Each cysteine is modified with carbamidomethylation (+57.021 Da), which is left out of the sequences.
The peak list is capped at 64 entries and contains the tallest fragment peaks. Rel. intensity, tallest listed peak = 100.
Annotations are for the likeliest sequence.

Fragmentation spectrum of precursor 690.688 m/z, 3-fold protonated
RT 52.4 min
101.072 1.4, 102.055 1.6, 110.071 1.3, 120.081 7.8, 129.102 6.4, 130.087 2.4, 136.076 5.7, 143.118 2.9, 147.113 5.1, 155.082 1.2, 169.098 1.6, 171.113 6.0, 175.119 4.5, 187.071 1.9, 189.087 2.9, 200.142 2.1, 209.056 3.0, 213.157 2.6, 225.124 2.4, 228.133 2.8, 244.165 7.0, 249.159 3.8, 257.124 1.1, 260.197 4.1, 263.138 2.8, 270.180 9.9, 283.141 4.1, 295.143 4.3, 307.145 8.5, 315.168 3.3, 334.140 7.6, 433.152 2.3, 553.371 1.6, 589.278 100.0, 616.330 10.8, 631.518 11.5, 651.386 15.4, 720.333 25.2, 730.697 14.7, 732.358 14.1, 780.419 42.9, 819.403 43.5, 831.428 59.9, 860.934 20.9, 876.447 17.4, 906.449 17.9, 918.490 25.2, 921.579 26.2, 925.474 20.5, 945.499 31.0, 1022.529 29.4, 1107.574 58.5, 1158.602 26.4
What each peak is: 147.113 y1 +K | 307.145 y2 +C | 589.278 y5 +PGQ | 295.143 y5++ | 651.386 b6 | 780.419 b7 +E | 129.102 y1-H2O | 130.087 y1-NH3 | 283.141 internal PGQ | 101.072 imm(Q) | 102.055 imm(E)
Possible peptides:
1) [Gln->pyro-Glu]-QGLQKIELEATSTVPGQCK [fairly high]
Elemental formula: C88H148N24O31S
Bond coverage: 5 of 18
Organism: Chlamydomonas reinhardtii
Precursor neutral mass: 2069.042 Da
Order taken from the database: Q1-I6, L8-V14, P15-Q17

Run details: Sampled organism(s): Chlamydomonas reinhardtii. Sample details: material: cells, membrane-enriched pellet; treatment: control (UV-B blocked); time: 16 h; medium: High Salt Medium. Enzyme: trypsin. Spectrometer: Q Exactive HF.